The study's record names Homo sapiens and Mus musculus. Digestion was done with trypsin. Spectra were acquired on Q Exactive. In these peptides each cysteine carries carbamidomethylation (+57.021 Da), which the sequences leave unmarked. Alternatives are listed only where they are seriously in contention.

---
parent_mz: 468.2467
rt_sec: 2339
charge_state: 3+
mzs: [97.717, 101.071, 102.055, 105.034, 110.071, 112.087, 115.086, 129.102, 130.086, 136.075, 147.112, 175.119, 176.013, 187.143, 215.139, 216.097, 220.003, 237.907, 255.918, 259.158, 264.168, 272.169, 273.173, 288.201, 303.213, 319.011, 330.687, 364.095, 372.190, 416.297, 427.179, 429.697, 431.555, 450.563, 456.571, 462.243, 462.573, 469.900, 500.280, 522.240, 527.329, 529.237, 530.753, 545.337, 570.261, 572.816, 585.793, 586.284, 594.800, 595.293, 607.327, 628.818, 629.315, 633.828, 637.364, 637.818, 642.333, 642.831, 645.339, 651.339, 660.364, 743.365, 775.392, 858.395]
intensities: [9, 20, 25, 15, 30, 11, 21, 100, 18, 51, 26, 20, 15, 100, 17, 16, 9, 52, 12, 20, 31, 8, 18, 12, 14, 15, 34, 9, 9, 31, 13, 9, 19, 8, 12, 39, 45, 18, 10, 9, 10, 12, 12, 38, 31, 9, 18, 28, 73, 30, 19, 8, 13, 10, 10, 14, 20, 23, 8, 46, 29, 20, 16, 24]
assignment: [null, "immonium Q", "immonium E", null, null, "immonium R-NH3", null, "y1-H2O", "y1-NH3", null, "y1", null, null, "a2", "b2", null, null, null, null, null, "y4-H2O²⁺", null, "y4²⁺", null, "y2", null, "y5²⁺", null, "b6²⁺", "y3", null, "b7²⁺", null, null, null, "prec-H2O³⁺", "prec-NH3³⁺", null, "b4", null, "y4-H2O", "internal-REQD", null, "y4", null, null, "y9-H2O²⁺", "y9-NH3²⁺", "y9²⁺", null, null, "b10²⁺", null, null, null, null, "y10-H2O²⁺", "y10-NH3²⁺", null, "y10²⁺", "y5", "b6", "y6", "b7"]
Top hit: TLREQDDELRK
ID confidence: very strong
Mods: none
Formula: C57H99N19O22
Calculated monoisotopic mass: 1401.7212 Da
Error: -2.1 ppm
Intensity explained: 63%
Bonds covered: 9 of 10
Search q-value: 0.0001
Precursor neutral mass: 1401.718 Da
Residues whose order the peaks leave open: R3-E4